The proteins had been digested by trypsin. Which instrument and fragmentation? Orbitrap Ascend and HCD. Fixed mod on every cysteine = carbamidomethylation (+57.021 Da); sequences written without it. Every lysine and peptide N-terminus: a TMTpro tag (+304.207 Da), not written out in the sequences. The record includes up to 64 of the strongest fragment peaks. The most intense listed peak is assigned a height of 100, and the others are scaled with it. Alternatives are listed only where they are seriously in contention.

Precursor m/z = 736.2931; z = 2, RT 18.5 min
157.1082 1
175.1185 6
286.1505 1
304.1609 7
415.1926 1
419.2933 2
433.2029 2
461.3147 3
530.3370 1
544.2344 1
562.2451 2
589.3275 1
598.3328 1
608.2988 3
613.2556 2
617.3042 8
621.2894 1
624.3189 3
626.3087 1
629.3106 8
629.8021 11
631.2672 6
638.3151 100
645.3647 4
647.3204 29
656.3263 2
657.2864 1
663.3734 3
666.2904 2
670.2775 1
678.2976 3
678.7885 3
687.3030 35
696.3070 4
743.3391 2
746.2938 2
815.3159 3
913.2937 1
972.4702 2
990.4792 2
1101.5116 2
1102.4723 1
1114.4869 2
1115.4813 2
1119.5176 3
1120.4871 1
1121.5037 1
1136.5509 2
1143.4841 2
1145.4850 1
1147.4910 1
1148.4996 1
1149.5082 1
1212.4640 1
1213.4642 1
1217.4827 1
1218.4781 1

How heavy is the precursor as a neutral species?
By the relation M = (m/z − 1.00728) × 2, M is 1470.572 Da.

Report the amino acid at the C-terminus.
Arginine (R).

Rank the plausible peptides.
RS(ph)DS(ph)EEER
Probability correct: 0.99
Runners-up: none in contention

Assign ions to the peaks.
- y1-H2O, 157.1082
- y1, 175.1185
- y2-H2O, 286.1505
- y2, 304.1609
- y3-H2O, 415.1926
- y3, 433.2029
- b1, 461.3147
- b2-H3PO4, 530.3370
- y4-H2O, 544.2344
- y4, 562.2451
- y5-H3PO4, 631.2672
- b3-H3PO4, 645.3647
- precursor-H3PO4++, 687.3030
- b3, 743.3391
- y6-H3PO4, 746.2938
- y7-H3PO4, 913.2937

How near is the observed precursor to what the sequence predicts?
Calc. m/z 736.2930, error +0.2 ppm.

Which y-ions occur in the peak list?
y1, y2, y3 and y4.

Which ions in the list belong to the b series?
b1 and b3.